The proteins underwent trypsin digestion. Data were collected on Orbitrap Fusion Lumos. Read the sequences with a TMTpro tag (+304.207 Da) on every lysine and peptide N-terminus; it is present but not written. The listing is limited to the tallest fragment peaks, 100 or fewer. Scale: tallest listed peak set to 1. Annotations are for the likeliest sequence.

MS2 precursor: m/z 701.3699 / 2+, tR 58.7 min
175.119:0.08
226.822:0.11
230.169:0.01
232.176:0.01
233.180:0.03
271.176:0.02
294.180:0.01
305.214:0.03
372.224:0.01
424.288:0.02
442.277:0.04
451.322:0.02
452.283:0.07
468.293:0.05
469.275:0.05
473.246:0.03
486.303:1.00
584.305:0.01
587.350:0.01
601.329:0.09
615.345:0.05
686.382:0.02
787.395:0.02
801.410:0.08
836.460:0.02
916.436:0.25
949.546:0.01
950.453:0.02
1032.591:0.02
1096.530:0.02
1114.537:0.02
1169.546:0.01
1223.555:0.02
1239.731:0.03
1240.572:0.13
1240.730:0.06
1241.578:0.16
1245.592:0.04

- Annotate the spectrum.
  486.303: y4 | 916.436: b5 | 601.329: y5 | 175.119: y1 | 801.410: b4 | 452.283: b1 | 469.275: y4-NH3 | 615.345: b2 | 468.293: y4-H2O | 305.214: cleaved tag | 950.453: y8 | 424.288: a1 | 686.382: b3 | 271.176: y2-NH3 | 1114.537: b7 | 787.395: y7 | 1096.530: b7-H2O | 372.224: y3-NH3 | 584.305: y5-NH3 | 587.350: a2

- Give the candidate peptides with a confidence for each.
  FYADDPTIR, 99%